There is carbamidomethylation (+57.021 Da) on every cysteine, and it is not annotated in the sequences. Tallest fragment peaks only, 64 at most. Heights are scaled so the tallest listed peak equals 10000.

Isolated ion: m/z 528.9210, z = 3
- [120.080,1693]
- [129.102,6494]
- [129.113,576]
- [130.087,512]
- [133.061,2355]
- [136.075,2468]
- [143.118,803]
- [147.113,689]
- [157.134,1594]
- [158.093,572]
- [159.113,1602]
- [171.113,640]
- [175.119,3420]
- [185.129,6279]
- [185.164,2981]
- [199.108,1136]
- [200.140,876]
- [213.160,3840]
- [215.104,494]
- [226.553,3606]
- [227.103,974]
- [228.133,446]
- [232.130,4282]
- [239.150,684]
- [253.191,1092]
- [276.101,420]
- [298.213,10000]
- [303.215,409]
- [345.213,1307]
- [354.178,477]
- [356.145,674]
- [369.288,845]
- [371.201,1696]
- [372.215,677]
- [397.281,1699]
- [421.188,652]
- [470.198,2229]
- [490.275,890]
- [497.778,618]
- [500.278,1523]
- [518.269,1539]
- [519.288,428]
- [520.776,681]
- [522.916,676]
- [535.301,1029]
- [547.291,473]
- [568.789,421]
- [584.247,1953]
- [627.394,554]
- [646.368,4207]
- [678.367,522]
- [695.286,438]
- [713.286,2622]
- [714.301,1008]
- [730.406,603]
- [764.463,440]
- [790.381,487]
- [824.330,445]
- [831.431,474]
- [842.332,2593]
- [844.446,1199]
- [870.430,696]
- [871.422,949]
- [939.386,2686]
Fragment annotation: 120.080 [b2-NH3 2+] | 129.113 [immonium R] | 136.075 [immonium Y] | 158.093 [y1-NH3] | 175.119 [y1] | 239.150 [b2-NH3] | 354.178 [b3-NH3] | 356.145 [internal PEE] | 371.201 [b3] | 372.215 [b6 2+] | 421.188 [y3] | 470.198 [y7 2+] | 490.275 [a4] | 518.269 [b4] | 522.916 [precursor-H2O 3+] | 584.247 [y4] | 646.368 [b5] | 695.286 [y5-H2O] | 713.286 [y5] | 824.330 [y6-H2O] | 842.332 [y6] | 939.386 [y7]
ID: VRDFKPEEYMDR, probability 99%
Monoisotopic mass: 1583.7402 Da
Precursor error: +0.6 ppm
Intensity explained: 33%
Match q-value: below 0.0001
Precursor neutral mass: 1583.741 Da
Peptide ends: one end was not made by the enzyme

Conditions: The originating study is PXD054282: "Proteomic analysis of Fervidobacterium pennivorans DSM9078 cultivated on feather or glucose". The origin of the sample is Fervidobacterium pennivorans DSM 9078. Experimental condition: strain: DSM 9078; genome: CP003260. Digestion enzyme: trypsin. Data were collected on Orbitrap Exploris 480.